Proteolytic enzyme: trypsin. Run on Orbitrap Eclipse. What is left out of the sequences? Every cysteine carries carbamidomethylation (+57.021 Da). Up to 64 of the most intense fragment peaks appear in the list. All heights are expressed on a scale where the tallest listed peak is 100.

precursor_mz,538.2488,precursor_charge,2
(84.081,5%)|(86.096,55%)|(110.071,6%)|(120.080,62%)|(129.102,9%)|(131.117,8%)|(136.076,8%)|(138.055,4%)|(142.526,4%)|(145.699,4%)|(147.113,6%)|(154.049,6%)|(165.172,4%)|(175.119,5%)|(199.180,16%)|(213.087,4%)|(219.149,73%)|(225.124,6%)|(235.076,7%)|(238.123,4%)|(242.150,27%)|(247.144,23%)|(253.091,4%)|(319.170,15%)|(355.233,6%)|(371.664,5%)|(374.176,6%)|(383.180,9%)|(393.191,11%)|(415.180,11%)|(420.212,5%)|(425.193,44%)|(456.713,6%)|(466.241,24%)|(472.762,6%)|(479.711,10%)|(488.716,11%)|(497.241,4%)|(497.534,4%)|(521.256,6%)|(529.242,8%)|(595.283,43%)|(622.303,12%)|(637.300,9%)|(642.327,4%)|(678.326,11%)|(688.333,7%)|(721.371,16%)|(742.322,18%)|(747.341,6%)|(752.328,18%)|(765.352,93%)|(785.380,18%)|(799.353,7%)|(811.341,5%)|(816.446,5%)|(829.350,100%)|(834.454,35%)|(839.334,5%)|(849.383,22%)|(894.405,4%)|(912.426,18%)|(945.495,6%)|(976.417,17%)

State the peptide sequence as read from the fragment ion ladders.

The neutral mass calculated from the precursor m/z 538.2488 and charge 2+ is 1074.483 Da.

y series from the C-terminal end, starting value H2O + H+ (19.018):
y1 175.119: +156.101 = R
y3 319.170: +144.051 = a gap (could be G + S, in either order)
y4 466.241: +147.071 = F
y5 595.283: +129.042 = E
y6 742.322: +147.039 = M(+15.99)
y7 829.350: +87.028 = S
y8 976.417: +147.067 = F
Remainder from the last y ion to MH+: 99.07 = V

These steps get as far as VFSM(+15.99)EF[144.051]R, leaving the gaps open.

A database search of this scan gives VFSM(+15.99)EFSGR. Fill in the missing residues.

144.051: SG, 144.053 by calculation
Peptide mass: 1074.480 Da (calculated).

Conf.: 99%
Ions assigned: 175.119 -> y1 +R, 319.170 -> y3 +SG, 466.241 -> y4 +F, 595.283 -> y5 +E, 742.322 -> y6 +M(+15.99), 371.664 -> y6^2+, 829.350 -> y7 +S, 415.180 -> y7^2+, 976.417 -> y8 +F, 488.716 -> y8^2+, 247.144 -> b2 +VF, 765.352 -> y7-CH4SO, 811.341 -> y7-H2O, 383.180 -> y7-CH4SO^2+, 912.426 -> y8-CH4SO, 456.713 -> y8-CH4SO^2+, 479.711 -> y8-H2O^2+, 219.149 -> a2, 529.242 -> precursor-H2O^2+, 235.076 -> internal-SM(+15.99), 120.080 -> immonium F